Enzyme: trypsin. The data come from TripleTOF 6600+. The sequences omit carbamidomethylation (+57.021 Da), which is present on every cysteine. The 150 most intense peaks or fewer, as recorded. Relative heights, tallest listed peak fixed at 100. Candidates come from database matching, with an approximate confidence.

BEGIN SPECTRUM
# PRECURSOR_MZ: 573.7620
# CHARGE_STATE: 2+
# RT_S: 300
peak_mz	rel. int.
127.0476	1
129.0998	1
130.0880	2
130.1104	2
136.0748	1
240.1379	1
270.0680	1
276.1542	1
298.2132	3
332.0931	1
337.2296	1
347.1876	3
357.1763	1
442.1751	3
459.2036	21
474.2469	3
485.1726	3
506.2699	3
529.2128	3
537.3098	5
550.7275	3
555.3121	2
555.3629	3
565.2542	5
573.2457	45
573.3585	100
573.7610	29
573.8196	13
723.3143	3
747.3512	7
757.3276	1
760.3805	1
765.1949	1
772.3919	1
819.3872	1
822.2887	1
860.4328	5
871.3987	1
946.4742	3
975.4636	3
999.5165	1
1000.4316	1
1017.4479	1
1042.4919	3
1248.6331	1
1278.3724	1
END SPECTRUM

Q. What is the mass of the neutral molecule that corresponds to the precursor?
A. The m/z less the proton mass (1.00728), all multiplied by 2, is 1145.509 Da.

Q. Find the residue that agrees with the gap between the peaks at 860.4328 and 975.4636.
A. Delta = 115.0308; match: aspartate (D) (residue mass 115.0269).

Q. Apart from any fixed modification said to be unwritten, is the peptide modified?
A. None to report.

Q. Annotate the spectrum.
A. 747.3512 (y6); 860.4328 (y7 +I); 975.4636 (y8 +D); 723.3143 (b7); 1000.4316 (b9 +NY); 130.0880 (y1-NH3); 565.2542 (parent-NH3++); 136.0748 (Imm-Y)

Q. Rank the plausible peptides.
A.
- NGDIEGHNYK (confident, 99%)

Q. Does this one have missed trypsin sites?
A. No missed sites.

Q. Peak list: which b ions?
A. b7 and b9.